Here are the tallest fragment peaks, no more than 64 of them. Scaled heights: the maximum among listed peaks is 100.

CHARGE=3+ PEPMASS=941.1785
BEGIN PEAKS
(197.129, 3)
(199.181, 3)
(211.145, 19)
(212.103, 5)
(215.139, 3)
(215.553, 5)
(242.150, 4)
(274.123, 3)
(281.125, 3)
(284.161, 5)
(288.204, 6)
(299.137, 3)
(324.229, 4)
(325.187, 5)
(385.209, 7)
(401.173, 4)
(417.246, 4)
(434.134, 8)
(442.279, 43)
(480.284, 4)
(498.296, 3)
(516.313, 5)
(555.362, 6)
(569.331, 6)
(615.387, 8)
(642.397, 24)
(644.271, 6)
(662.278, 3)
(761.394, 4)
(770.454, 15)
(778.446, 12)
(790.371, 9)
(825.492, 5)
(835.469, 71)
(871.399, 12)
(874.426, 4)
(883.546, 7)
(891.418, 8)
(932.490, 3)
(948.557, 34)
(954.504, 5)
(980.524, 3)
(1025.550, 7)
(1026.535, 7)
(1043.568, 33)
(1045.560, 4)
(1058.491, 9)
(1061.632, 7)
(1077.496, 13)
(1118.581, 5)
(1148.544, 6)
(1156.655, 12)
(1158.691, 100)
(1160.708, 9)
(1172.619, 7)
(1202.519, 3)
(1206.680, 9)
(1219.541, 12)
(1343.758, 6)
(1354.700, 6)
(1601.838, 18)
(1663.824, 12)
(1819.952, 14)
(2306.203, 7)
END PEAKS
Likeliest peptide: TSITLAWTKPTYDGGAPLIGYVVEIR, probability 90%
Modifications: none | Elemental formula: C131H205N31O38 | Theoretical neutral mass: 2820.5062 Da | Precursor mass error: +2.7 ppm | Explained intensity: 48% | Bonds covered: 11 of 25 | From protein: Titin isoform X1 (ttn.1, A0AC58GHJ4) | Position in protein: 12791-12816 | Neutral mass: 2820.514 Da | Residues the ladder does not order: T1-K9, P10-D13, G14-A16, I25-R26
Fragment assignments:
BEGIN PEAKS
(197.129, 3) int. IT-H2O
(199.181, 3) ?
(211.145, 19) int. PL
(212.103, 5) ?
(215.139, 3) int. IT
(215.553, 5) ?
(242.150, 4) ?
(274.123, 3) ?
(281.125, 3) ?
(284.161, 5) b3-H2O
(288.204, 6) y2
(299.137, 3) ?
(324.229, 4) int. PLI
(325.187, 5) ?
(385.209, 7) b4-H2O
(401.173, 4) ?
(417.246, 4) y3
(434.134, 8) ?
(442.279, 43) ?
(480.284, 4) ?
(498.296, 3) b5-H2O
(516.313, 5) y4
(555.362, 6) ?
(569.331, 6) b6-H2O
(615.387, 8) y5
(642.397, 24) ?
(644.271, 6) ?
(662.278, 3) ?
(761.394, 4) ?
(770.454, 15) ?
(778.446, 12) y6
(790.371, 9) ?
(825.492, 5) ?
(835.469, 71) y7
(871.399, 12) ?
(874.426, 4) ?
(883.546, 7) ?
(891.418, 8) ?
(932.490, 3) ?
(948.557, 34) y8
(954.504, 5) ?
(980.524, 3) ?
(1025.550, 7) ?
(1026.535, 7) ?
(1043.568, 33) ?
(1045.560, 4) ?
(1058.491, 9) ?
(1061.632, 7) y9
(1077.496, 13) ?
(1118.581, 5) ?
(1148.544, 6) ?
(1156.655, 12) ?
(1158.691, 100) y10
(1160.708, 9) ?
(1172.619, 7) ?
(1202.519, 3) ?
(1206.680, 9) ?
(1219.541, 12) ?
(1343.758, 6) y13
(1354.700, 6) ?
(1601.838, 18) ?
(1663.824, 12) b16
(1819.952, 14) y17
(2306.203, 7) b22
END PEAKS

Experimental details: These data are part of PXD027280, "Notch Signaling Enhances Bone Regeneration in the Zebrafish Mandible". Source species: Danio rerio. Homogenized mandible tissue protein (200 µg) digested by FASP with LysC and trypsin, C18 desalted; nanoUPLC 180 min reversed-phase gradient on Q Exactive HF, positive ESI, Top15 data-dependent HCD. The peptides result from digestion with trypsin. Acquisition instrument: Q Exactive HF. Fragment m/z values are singly charged equivalents where a charge could be assigned, and as recorded otherwise.